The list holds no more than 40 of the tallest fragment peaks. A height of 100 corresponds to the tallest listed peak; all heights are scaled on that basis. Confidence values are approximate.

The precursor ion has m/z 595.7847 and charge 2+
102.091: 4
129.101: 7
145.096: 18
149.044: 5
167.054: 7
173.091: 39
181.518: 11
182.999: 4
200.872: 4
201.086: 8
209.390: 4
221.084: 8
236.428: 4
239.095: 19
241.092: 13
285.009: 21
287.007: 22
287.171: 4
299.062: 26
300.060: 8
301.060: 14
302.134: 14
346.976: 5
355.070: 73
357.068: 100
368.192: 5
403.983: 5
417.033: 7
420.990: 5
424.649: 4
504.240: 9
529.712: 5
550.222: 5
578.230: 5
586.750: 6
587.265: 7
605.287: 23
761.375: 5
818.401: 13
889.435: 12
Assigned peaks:
y5	504.240
y6	605.287
y8	761.375
y9	818.401
y10	889.435
b2	173.091
b3	302.134
a2	145.096
TGK internal	287.171
Rank 1: TAEAGGVTGKGQD
Estimated confidence: almost certain, 99%
Modified residues: none
Chemical formula: C47H79N15O21
Calculated monoisotopic mass: 1189.5575 Da
Error: -2.2 ppm
Explained intensity: 25%
Protein: Poly [ADP-ribose] polymerase 1 (PARP1, P09874)
Measured neutral mass: 1189.555 Da
Order not shown by the fragments: T1-A2, G6-V7, G9-D13

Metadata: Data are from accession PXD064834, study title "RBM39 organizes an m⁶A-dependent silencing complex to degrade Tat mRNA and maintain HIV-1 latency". Sample organism: Homo sapiens. Recorded for this sample: strain: J-Lat 10.6 (latently HIV-1-infected Jurkat); material: cell lysate; extract: RNA pull-down eluate. Protease: trypsin. Spectra were acquired by HCD fragmentation; the instrument was Orbitrap Fusion Lumos.